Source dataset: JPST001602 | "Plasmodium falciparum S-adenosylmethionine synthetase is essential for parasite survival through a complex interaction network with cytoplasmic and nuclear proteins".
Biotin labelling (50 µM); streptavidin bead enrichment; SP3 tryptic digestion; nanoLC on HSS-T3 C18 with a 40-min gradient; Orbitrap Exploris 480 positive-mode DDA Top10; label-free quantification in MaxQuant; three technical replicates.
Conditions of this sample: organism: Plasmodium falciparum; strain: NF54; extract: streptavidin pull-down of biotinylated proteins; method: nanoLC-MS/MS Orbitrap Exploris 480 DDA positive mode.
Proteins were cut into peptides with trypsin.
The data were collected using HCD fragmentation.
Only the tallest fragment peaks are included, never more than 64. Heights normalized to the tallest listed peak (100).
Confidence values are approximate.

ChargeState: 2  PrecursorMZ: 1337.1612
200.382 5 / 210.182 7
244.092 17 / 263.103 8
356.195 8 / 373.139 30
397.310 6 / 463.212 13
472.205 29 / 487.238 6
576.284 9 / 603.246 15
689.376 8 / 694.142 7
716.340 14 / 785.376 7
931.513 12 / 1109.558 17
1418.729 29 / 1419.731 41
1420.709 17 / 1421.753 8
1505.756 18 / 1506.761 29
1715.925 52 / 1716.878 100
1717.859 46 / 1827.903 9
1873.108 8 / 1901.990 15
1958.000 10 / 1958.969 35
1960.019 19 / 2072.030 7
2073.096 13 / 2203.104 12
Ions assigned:
1715.925 → y_15
1419.731 → y_12 isotope
373.139 → b_3
1418.729 → y_12
472.205 → b_4
1506.761 → y_13 isotope
1505.756 → y_13
244.092 → b_2
603.246 → b_5
716.340 → b_6
463.212 → y_3
931.513 → y_7
1958.000 → y_18
576.284 → y_4
356.195 → int(LGGQ)
689.376 → y_5
Hits:
1. NEEVMLGGQPISPFGADLEILC[Carbamidomethyl]QR (fairly confident, 90%)
Modified residues: carbamidomethylation on C22 | Theoretical neutral mass: 2672.2938 Da | Intensity explained: 49% | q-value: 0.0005 | Stretches of unproven order: N1-E2, G7-Q9, P10-I11, P13-D17, L18-E19, C22-R24